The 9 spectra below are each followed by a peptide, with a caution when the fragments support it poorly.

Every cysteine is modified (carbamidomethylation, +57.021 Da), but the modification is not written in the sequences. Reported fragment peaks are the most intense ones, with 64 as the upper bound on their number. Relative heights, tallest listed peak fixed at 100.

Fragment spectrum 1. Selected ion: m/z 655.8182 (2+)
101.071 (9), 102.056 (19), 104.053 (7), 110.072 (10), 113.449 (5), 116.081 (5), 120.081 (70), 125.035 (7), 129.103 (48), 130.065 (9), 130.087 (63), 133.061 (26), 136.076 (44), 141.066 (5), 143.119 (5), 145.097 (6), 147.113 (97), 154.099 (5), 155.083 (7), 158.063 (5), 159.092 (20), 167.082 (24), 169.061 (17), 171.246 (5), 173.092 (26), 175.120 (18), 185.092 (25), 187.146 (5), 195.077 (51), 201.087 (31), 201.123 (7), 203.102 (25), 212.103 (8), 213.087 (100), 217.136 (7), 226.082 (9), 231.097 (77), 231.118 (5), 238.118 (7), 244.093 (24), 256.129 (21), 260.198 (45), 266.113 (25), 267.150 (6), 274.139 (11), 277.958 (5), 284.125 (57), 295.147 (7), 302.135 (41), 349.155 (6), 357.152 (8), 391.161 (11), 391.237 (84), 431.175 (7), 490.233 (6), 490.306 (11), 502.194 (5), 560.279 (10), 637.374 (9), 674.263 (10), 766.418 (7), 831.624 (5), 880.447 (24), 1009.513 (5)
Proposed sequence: (fo)-TTAENEFVMLK, probable
Elemental formula: C57H91N13O20S
Precursor error: -0.4 ppm
Share of listed intensity explained: 67%
Bonds covered: 9 of 10
Species: Homo sapiens
Observed mass: 1309.622 Da
Stretches of unproven order: T1-T2
Peak assignments: b2-H2O (213.087); y1 (147.113); y3 (391.237); b2 (231.097); imm F (120.081); y1-NH3 (130.087); b3-H2O (284.125); y1-H2O (129.103); y2 (260.198); b3 (302.135); int AE (201.087); int TA (173.092); a2 (203.102); int EN (244.093); a1 (102.056); a3 (274.139); y4 (490.306); int NEF (391.161); b6 (674.263); int EN-H2O (226.082); y5 (637.374); y6 (766.418); int TA-H2O (155.083); b4 (431.175); imm M (104.053); int TA-CO (145.097); int NEFV (490.233); int VM (231.118)

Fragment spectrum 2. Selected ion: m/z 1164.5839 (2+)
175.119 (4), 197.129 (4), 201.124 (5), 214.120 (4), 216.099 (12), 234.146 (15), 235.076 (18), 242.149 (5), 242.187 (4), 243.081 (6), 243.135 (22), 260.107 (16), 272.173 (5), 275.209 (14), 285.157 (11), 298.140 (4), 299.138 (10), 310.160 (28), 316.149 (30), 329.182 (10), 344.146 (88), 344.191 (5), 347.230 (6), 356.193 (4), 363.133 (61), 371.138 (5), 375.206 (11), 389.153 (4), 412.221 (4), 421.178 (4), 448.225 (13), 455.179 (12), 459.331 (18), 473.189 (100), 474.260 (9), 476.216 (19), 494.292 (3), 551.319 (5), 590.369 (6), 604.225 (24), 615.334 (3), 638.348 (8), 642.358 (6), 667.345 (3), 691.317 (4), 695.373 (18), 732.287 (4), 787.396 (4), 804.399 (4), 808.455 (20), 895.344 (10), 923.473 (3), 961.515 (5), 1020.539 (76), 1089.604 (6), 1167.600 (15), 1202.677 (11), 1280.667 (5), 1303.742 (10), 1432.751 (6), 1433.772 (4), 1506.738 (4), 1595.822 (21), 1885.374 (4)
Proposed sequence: M(ox)SQISQIQDLFPDLGSGFISK as its M+1 isotope, secure
Elemental formula: C103H163N25O34S
Share of listed intensity explained: 35%
Bonds covered: 16 of 20
Species: Sordaria macrospora
Observed mass: 2327.153 Da (M+1 peak)
Stretches of unproven order: M1-S2, S5-Q6, Q8-D9, S20-K21
Peak assignments: y10 (1020.539); b3 (363.133); y8 (808.455); b4 (476.216); y7 (695.373); b2 (235.076); y11 (1167.600); y2 (234.146); a4 (448.225); int SQI (329.182); y6 (638.348); y3 (347.230); y5 (551.319); y12 (1280.667); b7 (804.399); y14-NH3 (1506.738); b4-CH4SO (412.221); b6 (691.317); y9 (923.473); y4 (494.292)

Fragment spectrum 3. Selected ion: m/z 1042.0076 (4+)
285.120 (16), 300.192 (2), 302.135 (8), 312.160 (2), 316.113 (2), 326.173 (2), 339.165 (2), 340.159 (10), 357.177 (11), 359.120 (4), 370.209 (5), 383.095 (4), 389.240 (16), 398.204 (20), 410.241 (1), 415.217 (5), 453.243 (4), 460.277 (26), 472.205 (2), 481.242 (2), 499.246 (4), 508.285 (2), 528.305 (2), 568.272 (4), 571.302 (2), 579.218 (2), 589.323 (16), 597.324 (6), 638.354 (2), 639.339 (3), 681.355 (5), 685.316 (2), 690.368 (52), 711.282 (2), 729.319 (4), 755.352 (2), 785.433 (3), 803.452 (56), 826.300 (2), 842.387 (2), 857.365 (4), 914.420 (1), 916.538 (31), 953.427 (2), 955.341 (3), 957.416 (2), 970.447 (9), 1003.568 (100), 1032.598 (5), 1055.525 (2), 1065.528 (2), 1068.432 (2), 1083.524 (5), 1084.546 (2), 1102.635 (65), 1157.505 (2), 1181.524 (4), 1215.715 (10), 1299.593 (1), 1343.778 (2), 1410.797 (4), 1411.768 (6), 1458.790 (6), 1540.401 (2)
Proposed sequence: SQS(ph)LTNDELLNAAGEELKNQDENIDQLVSILTEALEK, uncertain; else S(ph)QSLTNDELLNAAGEELKNQDENIDQLVSILTEALEK, uncertain
Species: Sordaria macrospora
Observed mass: 4164.001 Da
Peak assignments for the leading candidate: y9 (1003.568); y10 (1102.635); y7 (803.452); y6 (690.368); y8 (916.538); y4 (460.277); b4-H3PO4 (398.204); b3-H3PO4 (285.120); y5 (589.323); y3 (389.240); int ENI (357.177); y11 (1215.715); b9-H3PO4 (970.447); int TEA (302.135); int LTEA (415.217); int LNAA (370.209); b10-H3PO4 (1083.524); int NDE (359.120); b8-H3PO4 (857.365); b3 (383.095); b5-H3PO4 (499.246); b8 (955.341); y7-H2O (785.433); int NDEL (472.205); b9 (1068.432); int ENI-H2O (339.165); b5-H2O (579.218); b7 (826.300); int LVS (300.192); y12 (1343.778); int GEE (316.113)

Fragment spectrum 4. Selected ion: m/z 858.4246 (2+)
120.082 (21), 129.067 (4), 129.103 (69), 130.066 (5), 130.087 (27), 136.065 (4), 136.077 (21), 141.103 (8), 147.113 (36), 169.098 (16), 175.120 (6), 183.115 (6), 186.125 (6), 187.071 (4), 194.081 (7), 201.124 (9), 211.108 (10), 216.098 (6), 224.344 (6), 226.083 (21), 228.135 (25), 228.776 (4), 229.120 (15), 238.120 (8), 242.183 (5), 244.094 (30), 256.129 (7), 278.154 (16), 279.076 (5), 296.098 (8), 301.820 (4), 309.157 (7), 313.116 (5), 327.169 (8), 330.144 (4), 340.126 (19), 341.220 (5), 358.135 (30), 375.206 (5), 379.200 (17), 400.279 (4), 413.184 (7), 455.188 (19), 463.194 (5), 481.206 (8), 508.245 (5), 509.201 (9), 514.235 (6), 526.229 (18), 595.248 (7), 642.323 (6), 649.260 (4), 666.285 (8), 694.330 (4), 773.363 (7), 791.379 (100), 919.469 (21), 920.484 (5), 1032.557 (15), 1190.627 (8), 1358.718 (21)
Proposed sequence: (fo)-TNNPASAIKPWETMK, probable
Elemental formula: C75H118N20O24S
Precursor error: -0.1 ppm
Share of listed intensity explained: 71%
Bonds covered: 12 of 14
Species: Sordaria macrospora
Observed mass: 1714.835 Da
Stretches of unproven order: T1-N2, S6-A7
Peak assignments: y6 (791.379); y1-H2O (129.103); y1 (147.113); b3 (358.135); b2 (244.094); y1-NH3 (130.087); y7 (919.469); b2-H2O (226.083); y12 (1358.718); b3-H2O (340.126); b4 (455.188); b5 (526.229); y3 (379.200); int PA (169.098); y2 (278.154); y8 (1032.557); b5-NH3 (509.201); y10 (1190.627); int PAS-H2O (238.120); int PA-CO (141.103); b7-H2O (666.285); int PASA (327.169); b6-H2O (595.248); int PAS (256.129); y6-H2O (773.363); int PWE (413.184); a2 (216.098); y4 (508.245); a3 (330.144); y5 (694.330)

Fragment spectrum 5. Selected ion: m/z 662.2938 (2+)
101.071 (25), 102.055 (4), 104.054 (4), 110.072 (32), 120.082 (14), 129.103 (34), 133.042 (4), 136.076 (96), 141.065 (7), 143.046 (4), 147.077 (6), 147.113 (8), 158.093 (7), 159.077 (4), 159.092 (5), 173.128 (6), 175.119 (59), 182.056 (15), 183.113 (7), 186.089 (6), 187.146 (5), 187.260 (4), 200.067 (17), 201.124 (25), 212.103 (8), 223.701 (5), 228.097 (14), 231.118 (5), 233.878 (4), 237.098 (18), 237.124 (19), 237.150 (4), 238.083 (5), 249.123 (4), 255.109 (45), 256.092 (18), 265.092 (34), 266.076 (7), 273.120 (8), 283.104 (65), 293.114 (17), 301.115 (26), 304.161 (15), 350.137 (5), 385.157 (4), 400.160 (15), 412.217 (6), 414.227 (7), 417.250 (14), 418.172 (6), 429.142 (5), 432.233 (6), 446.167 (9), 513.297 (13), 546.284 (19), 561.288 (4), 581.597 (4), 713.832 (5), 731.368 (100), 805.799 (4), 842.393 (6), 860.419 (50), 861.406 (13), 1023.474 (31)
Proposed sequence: (fo)-NGTYEGQELER, probable
Elemental formula: C54H82N16O23
Precursor error: -0.6 ppm
Share of listed intensity explained: 58%
Bonds covered: 9 of 10
Species: Sordaria macrospora
Observed mass: 1322.573 Da
Stretches of unproven order: G6-Q7
Peak assignments: y6 (731.368); imm Y (136.076); b3-H2O (283.104); y1 (175.119); y7 (860.419); y8 (1023.474); b3 (301.115); imm Q (101.071); y4 (546.284); int YE (293.114); b2 (200.067); b2-H2O (182.056); y2 (304.161); y3 (417.250); b4-H2O (446.167); a3 (273.120); y1-NH3 (158.093); int GT-H2O (141.065); y7-H2O (842.393); int GQ (186.089); int YEG (350.137); imm E (102.055); b1 (143.046); int GT (159.077)

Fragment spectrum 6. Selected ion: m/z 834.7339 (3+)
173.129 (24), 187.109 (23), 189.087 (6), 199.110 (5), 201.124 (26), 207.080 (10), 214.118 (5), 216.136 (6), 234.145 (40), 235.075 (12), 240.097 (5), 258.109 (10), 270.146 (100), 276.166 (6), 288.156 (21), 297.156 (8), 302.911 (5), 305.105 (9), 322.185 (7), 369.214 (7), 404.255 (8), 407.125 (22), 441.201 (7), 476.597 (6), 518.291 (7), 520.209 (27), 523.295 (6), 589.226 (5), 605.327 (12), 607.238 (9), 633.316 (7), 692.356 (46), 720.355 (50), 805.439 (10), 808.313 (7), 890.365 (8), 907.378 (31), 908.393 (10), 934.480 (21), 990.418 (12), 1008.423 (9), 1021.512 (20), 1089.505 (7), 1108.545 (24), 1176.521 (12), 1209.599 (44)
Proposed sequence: M(ox)SGDLSSNVTVSVTSST(fo)ISSNVASK, favoured
Observed mass: 2501.180 Da
Peak assignments: y7 (692.356); y12 (1209.599); y2 (234.145); b9 (907.378); b5 (520.209); int LS (201.124); int LS-CO (173.129); y11 (1108.545); int VS (187.109); b4 (407.125); y9 (934.480); y3-NH3 (288.156); y10 (1021.512); b2 (235.075); y6 (605.327); b12-H2O (1176.521); b10-H2O (990.418); y8 (805.439); a2 (207.080); b10 (1008.423); b6 (607.238); b9-NH3 (890.365); y4 (404.255); b11-H2O (1089.505); y5 (518.291); b8 (808.313); int TS (189.087); y2-H2O (216.136); int NV (214.118); b6-H2O (589.226)

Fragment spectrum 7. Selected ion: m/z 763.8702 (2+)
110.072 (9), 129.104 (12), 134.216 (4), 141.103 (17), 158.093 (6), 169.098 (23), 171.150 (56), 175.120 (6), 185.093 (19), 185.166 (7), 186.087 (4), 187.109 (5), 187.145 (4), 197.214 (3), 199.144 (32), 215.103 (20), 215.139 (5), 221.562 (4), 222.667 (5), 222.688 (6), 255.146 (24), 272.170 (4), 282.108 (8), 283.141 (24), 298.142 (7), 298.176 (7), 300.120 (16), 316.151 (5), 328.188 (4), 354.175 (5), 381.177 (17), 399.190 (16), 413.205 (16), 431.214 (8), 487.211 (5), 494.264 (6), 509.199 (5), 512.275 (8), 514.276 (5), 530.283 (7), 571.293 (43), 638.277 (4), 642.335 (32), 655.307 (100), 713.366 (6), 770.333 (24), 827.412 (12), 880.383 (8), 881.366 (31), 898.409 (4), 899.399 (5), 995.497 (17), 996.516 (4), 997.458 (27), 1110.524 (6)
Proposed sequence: VDTTLVQDPAD(-h2o)NEK, favoured; else VDTTLVQDPADNE(-h2o)K, outside chance
Species: Sordaria macrospora
Observed mass: 1525.726 Da
Peak assignments for the leading candidate: y6 (655.307); y8-NH3 (881.366); y9 (997.458); y7 (770.333); b2 (215.103); b4-H2O (399.190); y1-H2O (129.104); y8-H2O (880.383); b5-H2O (512.275); int DTTL (431.214); b3-H2O (298.142); b5 (530.283); y4 (487.211); int PAD(-h2o)NE (509.199); b3 (316.151); a2 (187.109); y6-NH3 (638.277)

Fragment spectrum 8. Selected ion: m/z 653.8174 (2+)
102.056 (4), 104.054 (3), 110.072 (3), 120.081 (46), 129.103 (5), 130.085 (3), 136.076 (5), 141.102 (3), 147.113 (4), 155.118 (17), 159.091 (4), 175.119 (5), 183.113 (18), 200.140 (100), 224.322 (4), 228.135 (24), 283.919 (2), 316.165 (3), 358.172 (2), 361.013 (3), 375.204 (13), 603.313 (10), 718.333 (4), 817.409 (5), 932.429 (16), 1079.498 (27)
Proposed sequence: NLFDVDEAIS(fo)R, probable
Elemental formula: C56H87N15O21
Precursor error: +0.1 ppm
Share of listed intensity explained: 77%
Bonds covered: 6 of 10
Species: Sordaria macrospora
Observed mass: 1305.620 Da
Stretches of unproven order: N1-L2, E7-S10
Peak assignments: a2 (200.140); imm F (120.081); y9 (1079.498); b2 (228.135); y8 (932.429); b3 (375.204); y5 (603.313); y1 (175.119); y7 (817.409); y6 (718.333); imm E (102.056); b3-NH3 (358.172)

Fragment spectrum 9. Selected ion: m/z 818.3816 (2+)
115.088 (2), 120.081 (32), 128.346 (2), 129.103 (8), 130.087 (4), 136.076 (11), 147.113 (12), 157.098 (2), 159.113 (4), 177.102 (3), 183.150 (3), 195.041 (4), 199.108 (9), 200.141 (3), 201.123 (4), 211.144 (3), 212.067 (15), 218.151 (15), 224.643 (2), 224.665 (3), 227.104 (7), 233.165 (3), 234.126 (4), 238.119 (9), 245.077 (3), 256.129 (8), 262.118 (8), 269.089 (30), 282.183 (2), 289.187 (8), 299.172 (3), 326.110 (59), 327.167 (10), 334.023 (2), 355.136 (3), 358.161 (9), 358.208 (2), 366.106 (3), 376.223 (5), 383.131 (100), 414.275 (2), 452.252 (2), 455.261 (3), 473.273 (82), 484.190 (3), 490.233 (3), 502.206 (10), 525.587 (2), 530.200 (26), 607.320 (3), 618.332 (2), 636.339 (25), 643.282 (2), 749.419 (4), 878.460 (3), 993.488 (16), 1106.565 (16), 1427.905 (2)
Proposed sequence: N(-nh3)NGGGFLDEIYPSAAK, outside chance; else NN(-nh3)GGGFLDEIYPSAAK, outside chance
Observed mass: 1634.749 Da
Peak assignments for the leading candidate: b5 (383.131); y5 (473.273); b4 (326.110); imm F (120.081); b3 (269.089); b6 (530.200); y6 (636.339); y10 (1106.565); y9 (993.488); b2 (212.067); y2 (218.151); y1 (147.113); imm Y (136.076); a6 (502.206); int PSAA (327.167); int LDE (358.161); int PSA-H2O (238.119); y1-H2O (129.103); int PSA (256.129); y3 (289.187); int GGF (262.118); y4 (376.223); b2-NH3 (195.041); y2-NH3 (201.123); y1-NH3 (130.087); y7 (749.419); y2-H2O (200.141); b5-NH3 (366.106); int DE (245.077); y8 (878.460); a5 (355.136); y5-H2O (455.261); b7 (643.282); y6-H2O (618.332); y4-H2O (358.208)

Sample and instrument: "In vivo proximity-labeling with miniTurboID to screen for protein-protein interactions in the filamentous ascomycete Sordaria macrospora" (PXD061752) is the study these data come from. The sample was taken from Sordaria macrospora. The peptides come from proteins digested with trypsin. Mass spectrometer: Q Exactive HF. The peak lists were processed by MaxQuant, which moves fragments of known charge to their 1+ m/z.